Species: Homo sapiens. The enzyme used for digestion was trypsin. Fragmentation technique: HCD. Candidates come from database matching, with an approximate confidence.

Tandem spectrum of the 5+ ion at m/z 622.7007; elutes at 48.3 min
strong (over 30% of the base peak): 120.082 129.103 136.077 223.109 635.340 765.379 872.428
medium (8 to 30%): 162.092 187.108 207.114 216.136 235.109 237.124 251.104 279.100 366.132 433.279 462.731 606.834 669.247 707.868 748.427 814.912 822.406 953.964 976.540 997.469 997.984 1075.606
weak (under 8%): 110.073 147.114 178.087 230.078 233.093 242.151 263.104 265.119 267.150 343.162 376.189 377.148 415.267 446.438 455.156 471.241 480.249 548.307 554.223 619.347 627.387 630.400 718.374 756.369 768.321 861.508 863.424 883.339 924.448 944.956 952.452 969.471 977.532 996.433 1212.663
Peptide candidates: {"SKTYLNDFFSYDVDSDHVDIISDGTKK": "99%"}
Modifications: none
Chemical formula: C138H205N33O49
Calculated mass: 3108.4564 Da
Mass error: +3.4 ppm
Share of listed intensity explained: 84%
Bonds covered: 19 of 26
Observed mass: 3108.467 Da
Stretches of unproven order: S1-K2, T3-Y4, L5-D7, S15-D16, G24-K26
Marked peaks: 110.073 H immonium; 120.082 F immonium; 129.103 y1-H2O; 136.077 Y immonium; 147.114 y1; 207.114 FS-CO internal; 216.136 b2; 223.109 SY-CO internal; 230.078 ND internal; 233.093 SY-H2O internal; 235.109 FS internal; 237.124 TY-CO internal; 251.104 SY internal; 263.104 DF internal; 265.119 TY internal; 279.100 YD internal; 343.162 LND internal; 366.132 SYD internal; 377.148 NDF internal; 415.267 y4-H2O; 433.279 y4; 455.156 DSDH internal; 480.249 b4; 548.307 y5; 606.834 y11++; 635.340 y6; 707.868 y13++; 748.427 y7; 756.369 y14-H2O++; 765.379 y14++; 814.912 y15++; 822.406 b7; 861.508 y8; 863.424 y16-H2O++; 872.428 y16++; 944.956 y17-H2O++; 952.452 b8-NH3; 953.964 y17++; 969.471 b8; 976.540 y9; 997.469 y18++; 1075.606 y10; 1212.663 y11